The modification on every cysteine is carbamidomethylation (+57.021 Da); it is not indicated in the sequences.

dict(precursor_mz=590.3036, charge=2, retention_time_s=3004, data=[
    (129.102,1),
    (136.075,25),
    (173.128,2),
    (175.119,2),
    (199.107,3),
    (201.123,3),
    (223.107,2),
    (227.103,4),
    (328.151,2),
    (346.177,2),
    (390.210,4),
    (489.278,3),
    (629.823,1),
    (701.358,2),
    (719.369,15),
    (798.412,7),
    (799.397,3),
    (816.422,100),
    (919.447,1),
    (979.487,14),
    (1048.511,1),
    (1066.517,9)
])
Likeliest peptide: LSYPETVSQR 99%
Mods: none
Chemical formula: C51H82N14O18
Calculated mass: 1178.5932 Da
Error: -0.4 ppm
Share of listed intensity explained: 98%
Bonds covered: 7 of 9
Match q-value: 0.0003
Peak labels: 136.075 = imm Y; 173.128 = a2; 175.119 = y1; 199.107 = internal-PE-CO; 201.123 = b2; 227.103 = internal-PE; 328.151 = internal-PET; 346.177 = b3-H2O; 390.210 = y3; 489.278 = y4; 701.358 = y6-H2O; 719.369 = y6; 798.412 = y7-H2O; 799.397 = y7-NH3; 816.422 = y7; 979.487 = y8; 1048.511 = y9-H2O; 1066.517 = y9

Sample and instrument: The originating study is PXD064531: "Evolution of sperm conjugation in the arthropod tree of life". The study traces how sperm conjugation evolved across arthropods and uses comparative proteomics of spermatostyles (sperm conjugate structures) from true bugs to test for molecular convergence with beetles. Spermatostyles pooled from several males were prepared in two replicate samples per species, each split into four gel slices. Digestion enzyme: trypsin. Analysis was carried out on Orbitrap Fusion Lumos.